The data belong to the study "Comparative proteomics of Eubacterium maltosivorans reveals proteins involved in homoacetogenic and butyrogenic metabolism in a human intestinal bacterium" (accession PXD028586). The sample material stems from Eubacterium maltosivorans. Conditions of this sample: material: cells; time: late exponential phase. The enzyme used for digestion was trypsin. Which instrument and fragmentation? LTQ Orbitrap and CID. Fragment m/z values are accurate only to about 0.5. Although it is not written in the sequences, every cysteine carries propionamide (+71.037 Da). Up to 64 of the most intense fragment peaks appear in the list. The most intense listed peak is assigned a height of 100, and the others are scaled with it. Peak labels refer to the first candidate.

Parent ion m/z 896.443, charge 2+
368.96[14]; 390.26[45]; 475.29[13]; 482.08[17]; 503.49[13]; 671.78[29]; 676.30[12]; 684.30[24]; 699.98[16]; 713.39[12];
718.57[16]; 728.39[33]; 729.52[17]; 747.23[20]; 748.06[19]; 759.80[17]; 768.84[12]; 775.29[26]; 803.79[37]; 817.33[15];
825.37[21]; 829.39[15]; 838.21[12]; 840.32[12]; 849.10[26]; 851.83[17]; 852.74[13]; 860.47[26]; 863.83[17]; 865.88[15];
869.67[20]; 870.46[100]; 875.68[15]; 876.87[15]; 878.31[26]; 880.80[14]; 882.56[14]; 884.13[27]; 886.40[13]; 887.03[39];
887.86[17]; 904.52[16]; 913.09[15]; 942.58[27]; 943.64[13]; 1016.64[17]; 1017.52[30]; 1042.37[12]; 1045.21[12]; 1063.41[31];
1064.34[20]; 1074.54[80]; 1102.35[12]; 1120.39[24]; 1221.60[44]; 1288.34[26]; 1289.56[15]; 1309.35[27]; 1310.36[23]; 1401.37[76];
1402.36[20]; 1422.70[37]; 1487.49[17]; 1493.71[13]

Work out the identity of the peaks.
676.30 (y7), 718.57 (b7), 747.23 (a8), 768.84 (y15(2+)), 775.29 (b8), 825.37 (y16(2+)), 870.46 (b9-H2O), 886.40 (y9-H2O), 887.03 (prec-H2O(2+)), 904.52 (y9), 1017.52 (y10), 1074.54 (y11), 1221.60 (y12)

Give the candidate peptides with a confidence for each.
AALGEEFGLPMGTNVTGK (0.99)

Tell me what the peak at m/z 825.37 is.
The ion y16(2+) gives the peak at m/z 825.37; it corresponds to the last 16 residues (LGEEFGLPMGTNVTGK), charge 2+.